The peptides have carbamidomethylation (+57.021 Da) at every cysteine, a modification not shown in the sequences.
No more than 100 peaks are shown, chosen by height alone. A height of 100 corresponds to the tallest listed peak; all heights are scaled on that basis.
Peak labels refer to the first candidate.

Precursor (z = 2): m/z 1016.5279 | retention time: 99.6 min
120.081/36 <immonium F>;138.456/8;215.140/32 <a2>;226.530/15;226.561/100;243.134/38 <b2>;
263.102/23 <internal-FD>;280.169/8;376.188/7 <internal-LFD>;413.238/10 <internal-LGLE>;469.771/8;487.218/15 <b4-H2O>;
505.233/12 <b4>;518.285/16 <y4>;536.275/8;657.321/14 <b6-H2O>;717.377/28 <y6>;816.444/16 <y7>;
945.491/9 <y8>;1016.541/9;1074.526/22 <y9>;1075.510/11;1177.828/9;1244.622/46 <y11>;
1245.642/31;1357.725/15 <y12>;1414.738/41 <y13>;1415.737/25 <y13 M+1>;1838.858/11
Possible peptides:
#1 ELFDLGLGLEEVAQELEK (high, 99%)
Modifications: none; Calculated mass: 2031.0412 Da; Precursor error: +0.0 ppm; Neutral mass: 2031.041 Da

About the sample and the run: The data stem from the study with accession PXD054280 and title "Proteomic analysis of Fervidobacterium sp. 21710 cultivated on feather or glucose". The sample: organism: Fervidobacterium sp; strain: DSM 21710; genome: CP126500. Cleaved with trypsin. Instrument: Orbitrap Exploris 480.